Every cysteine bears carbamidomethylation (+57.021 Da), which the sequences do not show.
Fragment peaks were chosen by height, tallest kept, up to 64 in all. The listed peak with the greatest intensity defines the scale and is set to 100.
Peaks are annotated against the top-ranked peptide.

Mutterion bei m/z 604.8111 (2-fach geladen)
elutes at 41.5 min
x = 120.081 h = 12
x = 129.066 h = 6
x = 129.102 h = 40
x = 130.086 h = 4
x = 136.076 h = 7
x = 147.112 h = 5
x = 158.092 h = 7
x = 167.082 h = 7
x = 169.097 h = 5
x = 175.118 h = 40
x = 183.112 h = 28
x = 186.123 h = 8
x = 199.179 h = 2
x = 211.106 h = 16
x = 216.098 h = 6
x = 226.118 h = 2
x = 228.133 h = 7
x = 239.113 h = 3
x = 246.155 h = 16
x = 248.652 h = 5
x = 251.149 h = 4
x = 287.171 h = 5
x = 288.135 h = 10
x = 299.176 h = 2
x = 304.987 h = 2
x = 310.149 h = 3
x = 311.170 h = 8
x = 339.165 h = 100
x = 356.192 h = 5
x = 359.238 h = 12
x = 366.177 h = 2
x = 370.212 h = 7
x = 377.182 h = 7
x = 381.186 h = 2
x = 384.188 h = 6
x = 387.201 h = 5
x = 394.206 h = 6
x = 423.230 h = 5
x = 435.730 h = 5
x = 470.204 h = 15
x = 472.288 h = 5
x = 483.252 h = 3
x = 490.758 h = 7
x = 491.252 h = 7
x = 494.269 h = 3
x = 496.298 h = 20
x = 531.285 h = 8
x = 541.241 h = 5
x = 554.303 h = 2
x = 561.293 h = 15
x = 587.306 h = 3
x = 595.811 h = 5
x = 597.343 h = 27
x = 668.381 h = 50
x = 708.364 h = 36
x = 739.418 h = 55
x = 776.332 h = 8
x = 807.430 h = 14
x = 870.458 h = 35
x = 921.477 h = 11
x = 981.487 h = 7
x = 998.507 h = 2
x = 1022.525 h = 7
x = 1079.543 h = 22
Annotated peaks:
* 175.118 = y1
* 246.155 = y2
* 359.238 = y3
* 496.298 = y4
* 597.343 = y5
* 299.176 = y5^2
* 668.381 = y6
* 739.418 = y7
* 370.212 = y7^2
* 870.458 = y8
* 435.730 = y8^2
* 998.507 = y9
* 211.106 = b2
* 339.165 = b3
* 470.204 = b4
* 541.241 = b5
* 158.092 = y1-17
* 981.487 = y9-17
* 490.758 = y9-18^2
* 491.252 = y9-17^2
* 183.112 = a2
* 311.170 = a3
* 595.811 = prec-18^2
* 228.133 = VQ internal
* 239.113 = TH internal
* 251.149 = HI internal
* 310.149 = ATH internal
* 381.186 = AATH internal
* 423.230 = ATHI internal
Ranked matches: {"[Gln->pyro-Glu]-QVQMAATHIAR": "99%"}
Molecular formula: C51H85N17O15S
Theoretical neutral mass: 1207.6132 Da
Share of listed intensity explained: 63%
Backbone bonds with an ion: 9 of 10
Protein match: Transcription initiation factor IIB (Gtf2b, P62915)
Organism: Mus musculus
Residues the ladder does not order: Q1-V2
Probably mixed in: KGTNVFGSLER [z=2] - b2 186.123, b3 287.171, y5 561.293, y6 708.364, y7 807.430, y8 921.477, y9 1022.525, y10 1079.543

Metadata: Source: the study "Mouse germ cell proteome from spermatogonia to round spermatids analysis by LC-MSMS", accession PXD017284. The sample was sourced from Mus musculus. Conditions of this sample: material: male germ cells; fraction: fraction 4. Enzymatic digestion was performed using trypsin. The instrument in this experiment was Q Exactive HF; ions were fragmented by HCD.